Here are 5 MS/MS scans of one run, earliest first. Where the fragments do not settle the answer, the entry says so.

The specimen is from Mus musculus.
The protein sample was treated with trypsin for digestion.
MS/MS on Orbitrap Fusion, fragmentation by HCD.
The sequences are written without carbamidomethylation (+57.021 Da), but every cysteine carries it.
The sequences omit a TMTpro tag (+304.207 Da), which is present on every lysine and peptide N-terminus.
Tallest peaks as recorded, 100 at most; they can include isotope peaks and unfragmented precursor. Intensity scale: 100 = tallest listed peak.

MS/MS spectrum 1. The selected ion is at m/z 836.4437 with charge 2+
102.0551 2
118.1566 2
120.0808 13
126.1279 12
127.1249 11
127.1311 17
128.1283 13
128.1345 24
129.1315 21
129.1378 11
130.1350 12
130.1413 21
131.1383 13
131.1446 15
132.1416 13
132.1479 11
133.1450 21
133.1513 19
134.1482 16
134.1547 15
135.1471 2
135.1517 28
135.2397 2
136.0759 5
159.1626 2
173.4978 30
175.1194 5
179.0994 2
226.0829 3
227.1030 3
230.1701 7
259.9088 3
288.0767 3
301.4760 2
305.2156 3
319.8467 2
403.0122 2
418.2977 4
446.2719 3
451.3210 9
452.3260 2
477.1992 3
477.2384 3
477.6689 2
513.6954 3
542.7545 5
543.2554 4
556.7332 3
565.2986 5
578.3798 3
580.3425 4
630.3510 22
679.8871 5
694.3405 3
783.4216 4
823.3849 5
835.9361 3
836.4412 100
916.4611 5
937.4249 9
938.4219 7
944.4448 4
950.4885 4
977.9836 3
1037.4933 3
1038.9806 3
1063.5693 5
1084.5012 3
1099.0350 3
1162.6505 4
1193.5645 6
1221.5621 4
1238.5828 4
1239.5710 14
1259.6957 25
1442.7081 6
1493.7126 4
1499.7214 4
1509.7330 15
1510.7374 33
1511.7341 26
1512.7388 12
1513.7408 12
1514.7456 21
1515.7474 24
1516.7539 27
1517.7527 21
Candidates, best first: none found
Measured neutral mass: 1670.873 Da

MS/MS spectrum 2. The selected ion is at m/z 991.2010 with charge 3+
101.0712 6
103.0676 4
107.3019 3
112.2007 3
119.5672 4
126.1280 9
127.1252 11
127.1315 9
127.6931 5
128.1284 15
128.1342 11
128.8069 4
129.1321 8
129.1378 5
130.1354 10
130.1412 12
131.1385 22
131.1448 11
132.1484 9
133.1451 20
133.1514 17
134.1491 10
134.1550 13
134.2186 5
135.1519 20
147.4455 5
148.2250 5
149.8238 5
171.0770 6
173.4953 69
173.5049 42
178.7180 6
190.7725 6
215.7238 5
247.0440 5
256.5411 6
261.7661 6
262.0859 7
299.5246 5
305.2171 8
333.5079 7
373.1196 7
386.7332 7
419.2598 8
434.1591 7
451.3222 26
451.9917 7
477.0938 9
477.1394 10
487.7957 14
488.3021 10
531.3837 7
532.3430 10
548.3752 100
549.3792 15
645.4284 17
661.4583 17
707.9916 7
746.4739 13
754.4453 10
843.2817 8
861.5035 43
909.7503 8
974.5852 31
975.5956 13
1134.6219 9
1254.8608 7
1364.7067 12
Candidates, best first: no confident match
Measured neutral mass: 2970.581 Da

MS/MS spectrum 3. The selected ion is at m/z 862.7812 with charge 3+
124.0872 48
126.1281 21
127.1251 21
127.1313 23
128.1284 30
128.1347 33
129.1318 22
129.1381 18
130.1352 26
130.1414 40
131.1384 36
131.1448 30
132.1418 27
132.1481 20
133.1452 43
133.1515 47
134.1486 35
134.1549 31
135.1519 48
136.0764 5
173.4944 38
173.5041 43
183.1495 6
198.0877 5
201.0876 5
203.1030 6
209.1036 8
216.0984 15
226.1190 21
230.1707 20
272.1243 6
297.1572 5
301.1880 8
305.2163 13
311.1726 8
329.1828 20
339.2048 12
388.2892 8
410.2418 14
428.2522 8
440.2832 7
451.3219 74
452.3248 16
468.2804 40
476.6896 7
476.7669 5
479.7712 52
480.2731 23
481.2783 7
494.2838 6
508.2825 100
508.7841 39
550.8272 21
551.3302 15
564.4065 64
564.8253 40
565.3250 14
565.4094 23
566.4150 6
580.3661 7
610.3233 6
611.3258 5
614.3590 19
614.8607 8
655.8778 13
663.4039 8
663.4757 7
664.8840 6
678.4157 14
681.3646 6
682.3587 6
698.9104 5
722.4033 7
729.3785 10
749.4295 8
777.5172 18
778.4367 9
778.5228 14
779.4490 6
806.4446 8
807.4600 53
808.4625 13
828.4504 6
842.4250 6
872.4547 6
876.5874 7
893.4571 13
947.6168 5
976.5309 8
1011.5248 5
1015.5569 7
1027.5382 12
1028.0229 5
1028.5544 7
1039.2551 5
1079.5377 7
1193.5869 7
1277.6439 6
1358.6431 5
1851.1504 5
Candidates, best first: unidentified
Measured neutral mass: 2585.322 Da

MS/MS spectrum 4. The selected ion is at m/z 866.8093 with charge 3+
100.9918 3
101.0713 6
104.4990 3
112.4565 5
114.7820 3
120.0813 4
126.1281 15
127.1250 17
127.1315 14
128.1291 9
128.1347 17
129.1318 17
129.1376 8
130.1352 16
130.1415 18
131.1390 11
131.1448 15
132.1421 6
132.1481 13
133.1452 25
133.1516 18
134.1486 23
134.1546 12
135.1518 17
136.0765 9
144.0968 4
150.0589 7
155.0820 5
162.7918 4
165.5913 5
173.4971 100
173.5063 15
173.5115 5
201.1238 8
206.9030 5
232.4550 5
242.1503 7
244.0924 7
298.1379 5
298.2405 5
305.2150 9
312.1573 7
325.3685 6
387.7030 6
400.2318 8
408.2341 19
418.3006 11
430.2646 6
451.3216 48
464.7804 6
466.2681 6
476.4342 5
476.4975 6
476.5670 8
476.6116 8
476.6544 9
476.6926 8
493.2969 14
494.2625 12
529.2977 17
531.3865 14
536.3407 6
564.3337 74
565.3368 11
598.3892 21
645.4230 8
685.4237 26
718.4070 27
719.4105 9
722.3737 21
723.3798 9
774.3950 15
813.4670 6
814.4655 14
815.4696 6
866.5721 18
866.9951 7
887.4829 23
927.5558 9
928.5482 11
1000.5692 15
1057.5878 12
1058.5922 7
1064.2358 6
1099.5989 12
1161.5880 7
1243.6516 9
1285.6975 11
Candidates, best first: unidentified
Measured neutral mass: 2597.406 Da

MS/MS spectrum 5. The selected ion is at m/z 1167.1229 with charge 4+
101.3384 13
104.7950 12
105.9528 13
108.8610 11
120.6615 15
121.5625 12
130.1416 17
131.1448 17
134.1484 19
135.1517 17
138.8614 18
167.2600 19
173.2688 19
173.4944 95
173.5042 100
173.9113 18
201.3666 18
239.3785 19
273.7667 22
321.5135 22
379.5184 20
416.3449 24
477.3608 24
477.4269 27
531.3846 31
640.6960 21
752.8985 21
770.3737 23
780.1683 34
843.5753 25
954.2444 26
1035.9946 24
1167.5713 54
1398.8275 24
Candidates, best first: unidentified
Measured neutral mass: 4664.462 Da